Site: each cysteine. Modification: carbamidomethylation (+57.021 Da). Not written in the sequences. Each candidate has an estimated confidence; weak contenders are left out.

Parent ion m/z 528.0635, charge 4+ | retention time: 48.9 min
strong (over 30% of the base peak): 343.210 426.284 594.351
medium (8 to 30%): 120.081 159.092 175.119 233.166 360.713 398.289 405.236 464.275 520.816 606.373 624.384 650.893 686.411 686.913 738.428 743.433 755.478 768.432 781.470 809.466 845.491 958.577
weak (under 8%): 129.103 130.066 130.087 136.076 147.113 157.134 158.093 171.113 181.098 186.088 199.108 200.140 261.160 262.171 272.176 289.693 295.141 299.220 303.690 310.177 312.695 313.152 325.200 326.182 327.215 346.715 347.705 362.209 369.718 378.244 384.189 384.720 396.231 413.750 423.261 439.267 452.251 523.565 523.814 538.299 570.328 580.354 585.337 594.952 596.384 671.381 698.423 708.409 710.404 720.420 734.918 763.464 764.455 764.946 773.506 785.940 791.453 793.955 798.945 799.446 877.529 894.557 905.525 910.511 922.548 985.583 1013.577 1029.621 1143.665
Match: RGLVPTNAIFITVLRDPAR
Confidence: secure
Molecular formula: C95H161N29O25; Backbone bonds with an ion: 12 of 18; Protein: Galactosylceramide sulfotransferase (GAL3ST1, Q99999); Residues: 150-168; Stretches of unproven order: R1-L3, V13-D16, P17-A18
Peak identities: 120.081 immonium F, 158.093 y1-17, 171.113 int(GL), 175.119 y1, 181.098 int(PT-18), 186.088 int(NA), 199.108 int(PT), 233.166 int(IF-28), 261.160 int(IF), 262.171 b5^2+, 295.141 int(PTN-18), 299.220 a3, 303.690 b6-18^2+, 312.695 b6^2+, 313.152 int(PTN), 325.200 y3-18, 326.182 y3-17, 327.215 b3, 343.210 y3, 360.713 b7-18^2+, 362.209 int(FIT), 369.718 b7^2+, 384.189 int(PTNA), 396.231 b8-18^2+, 398.289 a4, 405.236 b8^2+, 413.750 y7^2+, 426.284 b4, 464.275 y8^2+, 520.816 y9^2+, 523.565 precursor-18^4+, 523.814 precursor-18^4+ isotope, 594.351 y10^2+, 606.373 b6-18, 624.384 b6, 650.893 y11^2+, 686.411 y12^2+, 686.913 y12^2+ isotope, 720.420 b7-18, 734.918 y13-17^2+, 738.428 b7, 743.433 y13^2+, 781.470 a8, 791.453 b8-18, 793.955 y14^2+, 809.466 b8, 894.557 a9, 905.525 b9-17, 910.511 y8-17, 922.548 b9

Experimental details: Taxonomy: Homo sapiens. These are HCD spectra.